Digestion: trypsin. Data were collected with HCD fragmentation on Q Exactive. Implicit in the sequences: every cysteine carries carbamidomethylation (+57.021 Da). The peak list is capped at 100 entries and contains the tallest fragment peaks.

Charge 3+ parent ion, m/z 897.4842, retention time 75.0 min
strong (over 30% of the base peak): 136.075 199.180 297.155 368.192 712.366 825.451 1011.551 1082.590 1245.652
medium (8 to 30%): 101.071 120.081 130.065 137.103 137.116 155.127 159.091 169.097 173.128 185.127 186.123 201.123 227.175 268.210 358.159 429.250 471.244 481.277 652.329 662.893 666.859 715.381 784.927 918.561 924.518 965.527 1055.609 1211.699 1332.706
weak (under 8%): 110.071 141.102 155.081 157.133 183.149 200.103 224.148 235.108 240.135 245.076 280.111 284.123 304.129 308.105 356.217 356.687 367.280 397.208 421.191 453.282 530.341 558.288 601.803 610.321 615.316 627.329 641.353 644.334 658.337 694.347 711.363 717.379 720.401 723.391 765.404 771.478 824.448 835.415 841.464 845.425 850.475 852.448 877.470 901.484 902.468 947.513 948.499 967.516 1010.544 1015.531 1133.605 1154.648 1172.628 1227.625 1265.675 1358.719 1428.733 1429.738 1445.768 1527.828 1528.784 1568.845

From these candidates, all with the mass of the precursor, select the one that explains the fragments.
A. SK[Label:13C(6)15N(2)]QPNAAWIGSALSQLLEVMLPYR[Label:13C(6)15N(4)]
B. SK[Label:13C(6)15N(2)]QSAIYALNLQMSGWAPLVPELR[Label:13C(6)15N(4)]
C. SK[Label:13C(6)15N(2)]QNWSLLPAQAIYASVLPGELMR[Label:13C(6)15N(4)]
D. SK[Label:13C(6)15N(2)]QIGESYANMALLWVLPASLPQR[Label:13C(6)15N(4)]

C
How many b and y ions match? 6 for A, 2 for B, 19 for C and 2 for D.

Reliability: confident, 99%
Identified fragments: [(185.127, "y1+"), (429.250, "y3+"), (558.288, "y4+"), (615.316, "y5+"), (712.366, "y6+"), (356.687, "y6++"), (825.451, "y7+"), (924.518, "y8+"), (1011.551, "y9+"), (1082.590, "y10+"), (1245.652, "y11+"), (715.381, "y13++"), (224.148, "b2+"), (652.329, "b5+"), (852.448, "b7+"), (965.527, "b8+"), (1133.605, "b10+"), (1332.706, "b12+"), (666.859, "b12++"), (835.415, "b7-NH3+"), (947.513, "b8-H2O+"), (948.499, "b8-NH3+"), (824.448, "a7+"), (141.102, "PA-CO internal"), (155.081, "PG internal"), (169.097, "PA internal"), (173.128, "SL-CO internal"), (199.180, "LL-CO internal"), (200.103, "AQ internal"), (201.123, "SL internal"), (227.175, "LL internal"), (235.108, "YA internal"), (284.123, "PGE internal"), (297.155, "PAQ internal"), (368.192, "PAQA internal"), (397.208, "LPGE internal"), (481.277, "PAQAI internal"), (644.334, "PAQAIY internal"), (101.071, "Q immonium"), (136.075, "Y immonium"), (159.091, "W immonium")]